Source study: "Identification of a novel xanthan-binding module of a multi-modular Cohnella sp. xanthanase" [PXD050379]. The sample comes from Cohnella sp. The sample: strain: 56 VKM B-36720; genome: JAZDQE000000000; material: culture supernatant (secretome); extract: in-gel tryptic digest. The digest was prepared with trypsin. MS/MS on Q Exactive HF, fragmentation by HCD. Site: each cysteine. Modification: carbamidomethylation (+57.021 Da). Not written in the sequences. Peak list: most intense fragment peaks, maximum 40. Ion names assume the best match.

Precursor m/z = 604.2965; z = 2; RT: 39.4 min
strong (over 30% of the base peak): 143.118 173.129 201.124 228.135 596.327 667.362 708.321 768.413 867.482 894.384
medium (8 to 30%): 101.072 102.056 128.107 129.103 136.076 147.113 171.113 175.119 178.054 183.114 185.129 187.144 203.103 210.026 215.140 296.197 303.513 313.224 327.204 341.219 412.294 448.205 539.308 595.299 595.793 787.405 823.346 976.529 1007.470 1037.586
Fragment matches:
ion	m/z
immonium E	102.056
y1-H2O	129.103
immonium Y	136.076
y1	147.113
a2	173.129
b2-H2O	183.114
b2	201.124
b3-H2O	296.197
y4	448.205
y6	708.321
y7	823.346
y8	894.384
y9	1007.470
Possible peptides:
#1 VTIADPYGDEK	0.99
Modifications: none; Chemical formula: C53H82N12O20; Calculated monoisotopic mass: 1206.5768 Da; Precursor mass error: +1.3 ppm; Bonds covered: 6 of 10; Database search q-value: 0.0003; Neutral mass: 1206.578 Da; Stretches of unproven order: V1-T2, P6-Y7, G8-E10